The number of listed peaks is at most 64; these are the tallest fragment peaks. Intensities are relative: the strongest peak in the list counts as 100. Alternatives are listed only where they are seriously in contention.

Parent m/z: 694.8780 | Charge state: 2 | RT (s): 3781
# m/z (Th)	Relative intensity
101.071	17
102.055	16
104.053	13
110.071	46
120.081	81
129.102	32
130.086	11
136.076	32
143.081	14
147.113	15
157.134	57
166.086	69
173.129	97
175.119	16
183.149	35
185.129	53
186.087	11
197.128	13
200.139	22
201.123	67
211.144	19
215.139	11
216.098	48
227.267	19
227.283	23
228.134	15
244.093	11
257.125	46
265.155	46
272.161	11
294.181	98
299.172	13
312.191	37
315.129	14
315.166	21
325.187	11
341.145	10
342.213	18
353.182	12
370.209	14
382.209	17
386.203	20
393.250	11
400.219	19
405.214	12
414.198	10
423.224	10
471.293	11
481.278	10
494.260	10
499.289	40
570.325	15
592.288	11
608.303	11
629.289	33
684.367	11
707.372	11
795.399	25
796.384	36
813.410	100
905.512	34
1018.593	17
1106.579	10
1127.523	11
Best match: ALSQVANEPITVF - 99%
Elemental formula: C63H101N15O20
Precursor mass error: +4.8 ppm
Matched intensity: 51%
Bond coverage: 9 of 12
Measured neutral mass: 1387.741 Da
Termini: one end was not made by the enzyme
Order not fixed by the main ion series: A1-L2, P9-T11
Assigned peaks: 166.086 -> y1 | 265.155 -> y2 | 185.129 -> b2 | 272.161 -> b3 | 400.219 -> b4 | 499.289 -> b5 | 570.325 -> b6 | 684.367 -> b7 | 813.410 -> b8 | 382.209 -> b4-H2O | 481.278 -> b5-H2O | 795.399 -> b8-H2O | 796.384 -> b8-NH3 | 1106.579 -> b11-H2O | 157.134 -> a2 | 471.293 -> a5 | 294.181 -> int PIT-H2O | 299.172 -> int QVA | 312.191 -> int PIT | 315.129 -> int ANE | 315.166 -> int SQV | 341.145 -> int NEP | 386.203 -> int SQVA | 414.198 -> int VANE | 101.071 -> immonium Q | 102.055 -> immonium E | 120.081 -> immonium F

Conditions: Proteins were cut into peptides with trypsin. The method of fragmentation was HCD.